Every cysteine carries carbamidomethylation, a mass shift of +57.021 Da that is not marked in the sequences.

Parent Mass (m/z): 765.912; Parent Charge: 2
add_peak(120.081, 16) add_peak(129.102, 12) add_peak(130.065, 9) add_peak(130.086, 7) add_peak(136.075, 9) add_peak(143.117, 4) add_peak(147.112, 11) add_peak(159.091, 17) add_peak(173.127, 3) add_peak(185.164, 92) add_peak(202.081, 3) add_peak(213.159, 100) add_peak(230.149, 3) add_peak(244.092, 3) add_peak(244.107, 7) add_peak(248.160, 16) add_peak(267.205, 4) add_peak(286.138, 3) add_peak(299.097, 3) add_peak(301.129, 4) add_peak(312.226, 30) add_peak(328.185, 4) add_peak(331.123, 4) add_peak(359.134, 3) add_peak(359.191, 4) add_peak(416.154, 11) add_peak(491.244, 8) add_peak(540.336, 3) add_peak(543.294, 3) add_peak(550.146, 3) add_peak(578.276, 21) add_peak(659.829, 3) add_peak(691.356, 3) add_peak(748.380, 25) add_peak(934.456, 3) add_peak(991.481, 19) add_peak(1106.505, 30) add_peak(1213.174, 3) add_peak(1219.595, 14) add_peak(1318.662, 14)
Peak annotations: 147.112 [y1], 248.160 [y2], 491.244 [y4], 578.276 [y5], 691.356 [y6], 748.380 [y7], 934.456 [y8], 991.481 [y9], 1106.505 [y10], 1219.595 [y11], 1318.662 [y12], 659.829 [y12++], 213.159 [b2], 312.226 [b3], 540.336 [b5], 129.102 [y1-H2O], 130.086 [y1-NH3], 230.149 [y2-H2O], 359.191 [y3-H2O], 185.164 [a2], 202.081 [int SN], 244.092 [int NE], 244.107 [int GW], 286.138 [int IDG], 301.129 [int GWG], 328.185 [int VID], 331.123 [int SNE], 359.134 [int DGW], 416.154 [int DGWG], 159.091 [W immonium]
Possible peptides:
* LVVIDGWGISNETK, 0.99
Mods: none | Chemical formula: C69H111N17O22 | Cleavages seen: 11 of 13 | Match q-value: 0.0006 | Neutral mass: 1529.809 Da | Peptide ends: one end was not made by the enzyme | Order not fixed by the main ion series: L1-V2, N11-E12

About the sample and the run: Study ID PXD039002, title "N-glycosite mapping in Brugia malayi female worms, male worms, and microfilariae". The origin of the sample is Brugia malayi. Recorded for this sample: material: whole worms; time: adult female; treatment: PNGase F deglycosylation in 18O water; extract: total tryptic peptides (no enrichment). Proteolysis was carried out with trypsin. The mass spectrometer used was Q Exactive, with HCD as the fragmentation method.